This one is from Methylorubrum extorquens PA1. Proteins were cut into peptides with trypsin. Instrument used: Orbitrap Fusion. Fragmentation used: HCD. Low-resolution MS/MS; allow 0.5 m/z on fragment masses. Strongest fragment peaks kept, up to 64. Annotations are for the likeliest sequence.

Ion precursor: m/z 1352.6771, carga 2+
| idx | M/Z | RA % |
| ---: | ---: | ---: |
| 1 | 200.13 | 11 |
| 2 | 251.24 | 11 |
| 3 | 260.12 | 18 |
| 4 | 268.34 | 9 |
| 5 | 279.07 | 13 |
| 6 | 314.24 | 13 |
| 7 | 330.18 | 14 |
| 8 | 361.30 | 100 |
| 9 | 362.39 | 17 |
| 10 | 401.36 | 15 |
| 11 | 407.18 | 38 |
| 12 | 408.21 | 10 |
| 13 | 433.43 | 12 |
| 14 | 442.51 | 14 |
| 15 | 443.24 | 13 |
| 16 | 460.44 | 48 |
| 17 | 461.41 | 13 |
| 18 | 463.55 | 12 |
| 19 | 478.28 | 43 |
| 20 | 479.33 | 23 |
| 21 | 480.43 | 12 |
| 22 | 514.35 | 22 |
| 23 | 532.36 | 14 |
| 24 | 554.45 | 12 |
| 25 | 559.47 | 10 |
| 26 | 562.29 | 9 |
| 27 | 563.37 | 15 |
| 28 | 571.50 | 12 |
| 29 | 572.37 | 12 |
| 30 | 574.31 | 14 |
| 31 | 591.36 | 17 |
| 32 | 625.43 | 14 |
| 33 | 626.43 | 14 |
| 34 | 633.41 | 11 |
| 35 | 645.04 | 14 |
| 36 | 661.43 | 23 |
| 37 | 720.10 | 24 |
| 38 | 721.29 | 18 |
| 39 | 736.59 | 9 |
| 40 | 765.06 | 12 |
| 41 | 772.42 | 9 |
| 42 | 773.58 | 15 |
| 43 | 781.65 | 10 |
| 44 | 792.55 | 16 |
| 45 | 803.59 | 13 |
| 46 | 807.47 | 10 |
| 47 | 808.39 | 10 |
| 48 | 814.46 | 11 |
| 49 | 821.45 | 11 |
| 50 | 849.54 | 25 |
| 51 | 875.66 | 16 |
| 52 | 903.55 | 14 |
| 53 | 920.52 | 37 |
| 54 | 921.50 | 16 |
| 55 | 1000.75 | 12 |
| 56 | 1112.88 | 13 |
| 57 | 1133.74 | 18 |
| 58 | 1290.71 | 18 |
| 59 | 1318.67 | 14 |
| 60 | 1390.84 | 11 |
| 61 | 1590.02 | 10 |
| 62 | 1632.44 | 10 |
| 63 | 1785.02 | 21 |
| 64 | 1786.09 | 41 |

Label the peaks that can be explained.
361.30 y3, 460.44 y4, 478.28 b4, 407.18 b3, 920.52 b8, 849.54 b7, 1785.02 y17, 260.12 y2, 1290.71 y12, 362.39 y3 iso1, 591.36 b5, 921.50 b8 iso1, 563.37 a5, 903.55 b8-NH3, 574.31 b5-NH3, 279.07 b2, 461.41 y4 iso1, 803.59 y7, 821.45 a7, 251.24 a2, 559.47 y5, 408.21 b3 iso1

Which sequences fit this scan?
FMQALEEAPVAQVASEEAEDVVTLK
Estimated probability: 0.99

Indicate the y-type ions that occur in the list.
y2, y3, y4, y5, y7, y12 and y17.

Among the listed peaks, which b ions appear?
b2, b3, b4, b5, b7 and b8.